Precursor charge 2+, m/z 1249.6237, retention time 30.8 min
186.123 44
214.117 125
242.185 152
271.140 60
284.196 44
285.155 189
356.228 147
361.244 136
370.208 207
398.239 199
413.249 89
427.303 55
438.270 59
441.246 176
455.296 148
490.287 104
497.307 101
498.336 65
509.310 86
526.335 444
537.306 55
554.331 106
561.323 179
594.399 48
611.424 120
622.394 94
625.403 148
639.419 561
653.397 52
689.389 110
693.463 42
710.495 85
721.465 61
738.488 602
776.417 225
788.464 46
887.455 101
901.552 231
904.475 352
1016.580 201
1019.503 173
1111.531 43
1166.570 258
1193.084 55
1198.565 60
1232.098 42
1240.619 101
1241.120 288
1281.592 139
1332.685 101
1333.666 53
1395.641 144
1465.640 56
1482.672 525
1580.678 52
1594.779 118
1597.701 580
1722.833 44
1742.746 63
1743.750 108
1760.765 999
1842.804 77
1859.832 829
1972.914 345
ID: IKNVAIVYDSNDFDQSQAETLK, probability 99%
Mods: none; Theoretical neutral mass: 2497.2336 Da; Mass error: -0.3 ppm; Share of listed intensity explained: 88%; Source protein: Leucine-specific-binding protein (livK, A0A0D8FQH3); Residues: 185-206; Species: Ferrimicrobium acidiphilum; Observed mass: 2497.233 Da; Order taken from the database: T20-K22
Fragment matches:
1760.765 y15
1859.832 y16
738.488 b7
1597.701 y14
639.419 b6
1482.672 y13
526.335 b5
904.475 y8
1972.914 y17
1241.120 prec-NH3^2
1166.570 y10
901.552 b8
776.417 y7
1016.580 b9
398.239 NVAI internal
285.155 NVA internal
561.323 y5
1019.503 y9
242.185 b2
455.296 b4
356.228 b3
1395.641 y12
1281.592 y11
361.244 y3
214.117 NV internal
611.424 a6
1594.779 b14
689.389 y6
1743.750 y15-NH3
490.287 y4
887.455 y8-NH3
1332.685 b12
1240.619 prec-H2O^2
622.394 b6-NH3
413.249 KNVA internal
509.310 b5-NH3
710.495 a7
1842.804 y16-NH3
1742.746 y15-H2O
721.465 b7-NH3
438.270 b4-NH3
1465.640 y13-NH3
1193.084 y21^2
427.303 a4
1580.678 y14-NH3
1722.833 b15
186.123 NV-CO internal
284.196 VAI internal

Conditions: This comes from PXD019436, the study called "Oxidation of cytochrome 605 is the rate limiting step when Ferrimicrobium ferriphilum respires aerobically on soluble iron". Organism(s): Ferrimicrobium acidiphilum DSM 19497. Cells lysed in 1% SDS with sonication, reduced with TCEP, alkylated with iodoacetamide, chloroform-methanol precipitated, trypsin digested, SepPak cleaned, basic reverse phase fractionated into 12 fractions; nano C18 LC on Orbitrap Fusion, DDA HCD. Conditions of this sample: strain: DSM 19497; material: cells. Peptides were produced with trypsin as the protease. Fragmentation: HCD; instrument: Orbitrap Fusion.